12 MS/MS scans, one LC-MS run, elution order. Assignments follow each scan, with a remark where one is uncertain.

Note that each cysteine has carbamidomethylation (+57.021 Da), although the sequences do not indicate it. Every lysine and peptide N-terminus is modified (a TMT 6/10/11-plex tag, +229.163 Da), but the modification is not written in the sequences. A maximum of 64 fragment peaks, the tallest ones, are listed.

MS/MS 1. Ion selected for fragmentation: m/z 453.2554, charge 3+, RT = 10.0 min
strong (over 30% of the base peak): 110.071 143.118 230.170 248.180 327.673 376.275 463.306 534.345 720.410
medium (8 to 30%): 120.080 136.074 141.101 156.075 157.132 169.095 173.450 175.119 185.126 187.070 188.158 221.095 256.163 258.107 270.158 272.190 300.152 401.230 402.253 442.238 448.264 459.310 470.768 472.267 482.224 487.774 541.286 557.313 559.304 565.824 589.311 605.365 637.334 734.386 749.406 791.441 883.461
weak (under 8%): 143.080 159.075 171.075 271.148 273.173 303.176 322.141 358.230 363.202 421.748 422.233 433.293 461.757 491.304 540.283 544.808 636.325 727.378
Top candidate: ATHDVNDK (confidence 0.65)
Ions assigned: 110.071 (imm(H)), 230.170 (cleaved tag), 270.158 (b_3 2+), 303.176 (y_3 2+), 327.673 (b_4 2+), 376.275 (y_1), 402.253 (b_2), 491.304 (y_2), 636.325 (b_4-H2O)

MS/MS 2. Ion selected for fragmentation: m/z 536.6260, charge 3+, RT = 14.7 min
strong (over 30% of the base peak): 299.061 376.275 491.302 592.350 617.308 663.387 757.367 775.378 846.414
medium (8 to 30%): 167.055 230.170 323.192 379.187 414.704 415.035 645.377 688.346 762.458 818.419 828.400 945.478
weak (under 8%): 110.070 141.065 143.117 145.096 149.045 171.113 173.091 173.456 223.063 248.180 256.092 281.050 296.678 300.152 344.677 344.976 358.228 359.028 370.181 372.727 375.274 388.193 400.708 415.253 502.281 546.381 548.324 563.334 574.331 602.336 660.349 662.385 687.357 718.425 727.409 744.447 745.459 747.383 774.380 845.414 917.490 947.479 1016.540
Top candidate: QGSDASAVATDK (confidence 0.99)
Ions assigned: 143.117 (int AV-CO), 145.096 (int AT-CO), 171.113 (int AV), 173.091 (int AT), 230.170 (cleaved tag), 296.678 (y_3 2+), 323.192 (y_4-H2O 2+), 358.228 (b_1), 372.727 (y_5-H2O 2+), 376.275 (y_1), 415.253 (b_2), 491.302 (y_2), 502.281 (b_3), 592.350 (y_3), 617.308 (b_4), 645.377 (y_4-H2O), 660.349 (a_5), 663.387 (y_4), 688.346 (b_5), 744.447 (y_5-H2O), 747.383 (a_6), 757.367 (b_6-H2O), 762.458 (y_5), 775.378 (b_6), 818.419 (a_7), 828.400 (b_7-H2O), 846.414 (b_7), 917.490 (a_8), 945.478 (b_8)

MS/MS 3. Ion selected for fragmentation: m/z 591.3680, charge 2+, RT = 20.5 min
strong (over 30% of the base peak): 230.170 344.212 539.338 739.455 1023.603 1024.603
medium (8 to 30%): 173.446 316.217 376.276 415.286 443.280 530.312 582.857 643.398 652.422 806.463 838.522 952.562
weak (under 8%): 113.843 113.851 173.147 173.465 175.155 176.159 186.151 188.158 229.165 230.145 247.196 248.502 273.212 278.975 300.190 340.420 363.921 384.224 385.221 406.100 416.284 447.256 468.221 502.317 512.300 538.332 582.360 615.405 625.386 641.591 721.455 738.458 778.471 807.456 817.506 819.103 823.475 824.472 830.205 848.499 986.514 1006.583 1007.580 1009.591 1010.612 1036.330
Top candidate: no peptide assigned

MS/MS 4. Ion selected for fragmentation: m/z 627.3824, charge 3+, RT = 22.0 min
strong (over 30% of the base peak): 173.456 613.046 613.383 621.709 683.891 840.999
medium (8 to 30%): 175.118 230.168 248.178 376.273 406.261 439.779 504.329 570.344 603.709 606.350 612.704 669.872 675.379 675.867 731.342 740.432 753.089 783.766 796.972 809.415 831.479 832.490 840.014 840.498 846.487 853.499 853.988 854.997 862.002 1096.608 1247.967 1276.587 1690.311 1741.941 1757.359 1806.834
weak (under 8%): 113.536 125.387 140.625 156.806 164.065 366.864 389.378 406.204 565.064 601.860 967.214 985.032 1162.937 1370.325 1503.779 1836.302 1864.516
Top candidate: no confident match

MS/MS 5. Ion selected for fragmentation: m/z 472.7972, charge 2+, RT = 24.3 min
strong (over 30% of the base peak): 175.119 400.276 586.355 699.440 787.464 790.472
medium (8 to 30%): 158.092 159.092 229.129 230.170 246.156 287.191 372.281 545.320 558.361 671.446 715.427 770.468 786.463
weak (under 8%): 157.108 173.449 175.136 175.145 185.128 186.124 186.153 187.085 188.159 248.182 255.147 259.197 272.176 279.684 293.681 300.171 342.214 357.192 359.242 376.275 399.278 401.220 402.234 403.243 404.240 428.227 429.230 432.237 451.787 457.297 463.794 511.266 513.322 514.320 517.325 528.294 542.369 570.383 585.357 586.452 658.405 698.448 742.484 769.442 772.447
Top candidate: not identified

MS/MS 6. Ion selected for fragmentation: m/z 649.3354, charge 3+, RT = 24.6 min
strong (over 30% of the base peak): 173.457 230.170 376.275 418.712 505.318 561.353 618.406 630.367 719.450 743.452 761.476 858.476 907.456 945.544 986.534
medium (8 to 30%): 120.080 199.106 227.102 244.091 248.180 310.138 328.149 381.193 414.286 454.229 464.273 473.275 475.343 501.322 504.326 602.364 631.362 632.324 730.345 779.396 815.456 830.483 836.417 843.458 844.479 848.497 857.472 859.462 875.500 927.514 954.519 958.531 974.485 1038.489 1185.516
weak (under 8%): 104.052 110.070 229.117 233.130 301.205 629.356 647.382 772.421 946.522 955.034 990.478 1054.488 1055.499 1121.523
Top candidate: M(+15.99)GPTFGAMM(+15.99)ISGQK (confidence 0.85); or M(+15.99)GPTFGAM(+15.99)MISGQK (confidence 0.10)
These differ only in where the modification sits.
Ions assigned for the first candidate: 104.052 (imm(M)), 120.080 (imm(F)), 230.170 (cleaved tag), 376.275 (y_1), 504.326 (y_2), 561.353 (y_3), 630.367 (y_4-H2O), 631.362 (y_4-NH3), 632.324 (b_4), 743.452 (y_5-H2O), 761.476 (y_5), 772.421 (b_6-CH4SO), 779.396 (b_5), 836.417 (b_6), 843.458 (b_7-CH4SO), 907.456 (b_7), 1038.489 (b_8), 1121.523 (b_9-CH4SO), 1185.516 (b_9)

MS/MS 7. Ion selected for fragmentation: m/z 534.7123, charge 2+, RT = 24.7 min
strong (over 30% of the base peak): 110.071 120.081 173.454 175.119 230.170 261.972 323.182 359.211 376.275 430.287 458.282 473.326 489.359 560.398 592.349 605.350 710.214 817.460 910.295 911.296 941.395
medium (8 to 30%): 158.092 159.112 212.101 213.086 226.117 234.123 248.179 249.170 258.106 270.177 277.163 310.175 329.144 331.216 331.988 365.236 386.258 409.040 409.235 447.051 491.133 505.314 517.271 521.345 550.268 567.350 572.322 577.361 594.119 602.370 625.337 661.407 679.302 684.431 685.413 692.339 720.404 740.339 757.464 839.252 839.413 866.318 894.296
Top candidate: not identified

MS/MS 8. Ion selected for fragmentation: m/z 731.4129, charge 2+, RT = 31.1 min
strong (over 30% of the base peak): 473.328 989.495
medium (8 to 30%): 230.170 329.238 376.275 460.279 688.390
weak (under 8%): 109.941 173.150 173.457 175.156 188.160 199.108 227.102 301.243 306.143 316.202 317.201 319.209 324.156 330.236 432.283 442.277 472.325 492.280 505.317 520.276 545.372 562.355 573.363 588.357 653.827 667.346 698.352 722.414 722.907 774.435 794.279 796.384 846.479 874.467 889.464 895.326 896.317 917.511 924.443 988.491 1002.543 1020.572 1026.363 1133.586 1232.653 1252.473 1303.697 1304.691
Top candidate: VMLDWDPK (confidence 0.99)
Ions assigned: 230.170 (cleaved tag), 301.243 (a_1), 329.238 (b_1), 376.275 (y_1), 432.283 (a_2), 460.279 (b_2), 473.328 (y_2), 545.372 (a_3), 573.363 (b_3), 588.357 (y_3), 688.390 (b_4), 774.435 (y_4), 846.479 (a_5), 874.467 (b_5), 889.464 (y_5), 989.495 (b_6), 1002.543 (y_6), 1133.586 (y_7)

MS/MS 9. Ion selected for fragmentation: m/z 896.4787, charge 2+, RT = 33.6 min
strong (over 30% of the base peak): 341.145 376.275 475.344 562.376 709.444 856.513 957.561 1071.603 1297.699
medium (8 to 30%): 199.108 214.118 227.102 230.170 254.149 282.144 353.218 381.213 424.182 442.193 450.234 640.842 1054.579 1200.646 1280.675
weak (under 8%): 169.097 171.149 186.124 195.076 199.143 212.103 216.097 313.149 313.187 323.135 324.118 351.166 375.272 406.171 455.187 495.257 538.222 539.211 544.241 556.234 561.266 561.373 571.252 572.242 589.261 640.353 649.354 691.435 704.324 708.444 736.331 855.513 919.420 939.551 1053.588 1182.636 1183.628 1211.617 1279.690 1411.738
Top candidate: unidentified

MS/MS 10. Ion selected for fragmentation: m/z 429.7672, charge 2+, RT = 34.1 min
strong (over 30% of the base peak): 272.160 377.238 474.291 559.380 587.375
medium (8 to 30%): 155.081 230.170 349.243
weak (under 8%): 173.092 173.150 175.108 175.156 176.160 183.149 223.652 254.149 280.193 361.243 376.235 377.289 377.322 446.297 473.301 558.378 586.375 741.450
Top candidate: unidentified

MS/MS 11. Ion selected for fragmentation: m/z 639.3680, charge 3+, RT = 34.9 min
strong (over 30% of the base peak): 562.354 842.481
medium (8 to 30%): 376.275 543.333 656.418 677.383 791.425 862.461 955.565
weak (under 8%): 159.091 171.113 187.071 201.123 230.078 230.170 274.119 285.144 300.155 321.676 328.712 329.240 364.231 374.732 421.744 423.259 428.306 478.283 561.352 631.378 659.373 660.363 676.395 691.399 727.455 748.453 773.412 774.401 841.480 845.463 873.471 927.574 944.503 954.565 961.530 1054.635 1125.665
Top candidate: VVDLADIVANNWK with an M+1 precursor (confidence 0.90)
Ions assigned: 159.091 (imm(W)), 171.113 (int VA), 187.071 (int AD), 230.170 (cleaved tag), 300.155 (int DLA), 329.240 (b_1), 376.275 (y_1), 428.306 (b_2), 543.333 (b_3), 562.354 (y_2), 656.418 (b_4), 659.373 (y_3-NH3), 676.395 (y_3), 727.455 (b_5), 773.412 (y_4-NH3), 842.481 (b_6), 927.574 (a_7), 955.565 (b_7), 1054.635 (b_8), 1125.665 (b_9)

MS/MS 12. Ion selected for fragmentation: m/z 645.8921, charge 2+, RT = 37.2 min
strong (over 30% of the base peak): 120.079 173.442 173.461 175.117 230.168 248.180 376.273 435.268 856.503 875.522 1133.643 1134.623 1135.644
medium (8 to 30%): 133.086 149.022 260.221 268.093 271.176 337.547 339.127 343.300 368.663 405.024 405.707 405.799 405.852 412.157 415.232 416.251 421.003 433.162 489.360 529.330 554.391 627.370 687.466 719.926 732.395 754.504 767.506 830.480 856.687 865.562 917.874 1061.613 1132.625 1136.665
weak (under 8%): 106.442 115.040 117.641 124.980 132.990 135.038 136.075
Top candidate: no confident match

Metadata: Organism: Arabidopsis thaliana. Sample details: material: seedling. For digestion, trypsin was used. For these measurements the instrument was Q Exactive and fragmentation was done by HCD.